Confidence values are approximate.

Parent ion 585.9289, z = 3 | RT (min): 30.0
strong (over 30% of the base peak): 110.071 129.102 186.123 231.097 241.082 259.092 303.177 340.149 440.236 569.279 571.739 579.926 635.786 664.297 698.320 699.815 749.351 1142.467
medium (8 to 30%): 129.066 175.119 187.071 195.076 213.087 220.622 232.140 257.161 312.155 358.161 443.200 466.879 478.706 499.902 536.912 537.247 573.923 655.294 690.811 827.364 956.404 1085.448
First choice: EEVAGKGEEEEEHAGR
Assignment confidence: 99%
Mods: none | Chemical formula: C70H110N22O31 | Mass error: -3.3 ppm | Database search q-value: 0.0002 | Taxon: Glycine max | Order not shown by the fragments: none
Ions assigned:
699.815	y(13)^2
259.092	b(2)
664.297	y(12)^2
579.926	prec-18^3
231.097	a(2)
1142.467	y(10)
110.071	imm(H)
440.236	y(4)
749.351	y(14)^2
241.082	b(2)-18
303.177	y(3)
571.739	y(10)^2
186.123	internal-GK
635.786	y(11)^2
340.149	b(3)-18
569.279	y(5)
698.320	y(6)
499.902	y(14)^3
956.404	y(8)
827.364	y(7)
232.140	y(2)
220.622	y(4)^2
690.811	y(13)-18^2
466.879	y(13)^3
655.294	y(12)-18^2
1085.448	y(9)
257.161	internal-AGK
187.071	internal-GE
478.706	y(8)^2
358.161	b(3)
129.066	internal-AG
175.119	y(1)

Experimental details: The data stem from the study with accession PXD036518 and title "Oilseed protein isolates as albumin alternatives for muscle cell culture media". Sample conditions: organism: Glycine max; material: soybean protein isolate; extract: alkaline extraction, acid precipitation, soluble at pH 7.2, ultrafiltration 3 kDa. Enzyme: trypsin. Fragmentation by HCD; spectra measured on Orbitrap Exploris 480.